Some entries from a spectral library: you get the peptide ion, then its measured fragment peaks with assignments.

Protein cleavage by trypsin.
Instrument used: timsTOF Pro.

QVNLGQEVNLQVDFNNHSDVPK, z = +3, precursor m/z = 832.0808
325.147	216	b3-NH3
342.176	108	b3
440.261	93	?
455.259	104	b4
640.325	127	?
823.352	143	?
851.427	74	b8-NH3
964.472	81	b9-H2O
983.471	94	y17-NH3^2
991.023	228	?
1172.528	81	y10
1173.532	88	y10 M+1
1271.594	210	y11
1399.659	109	y12
1511.732	101	?
1620.693	78	?
1626.786	141	y14
1662.815	210	?
1725.851	191	y15
1854.888	157	y16
1894.009	236	?
1964.020	74	?
1982.953	150	y17
2021.949	350	y18-H2O
2039.970	735	y18
2125.026	89	?
2152.039	144	?
2154.067	155	?
2181.171	94	?
2250.069	170	y20-NH3
2267.094	688	y20
2282.206	133	?
2306.134	92	?
2379.248	111	?
2379.259	152	?
2386.146	125	?
2459.180	358	?
2476.209	921	?
2492.347	999	?
2494.225	369	p
How sure: 0.99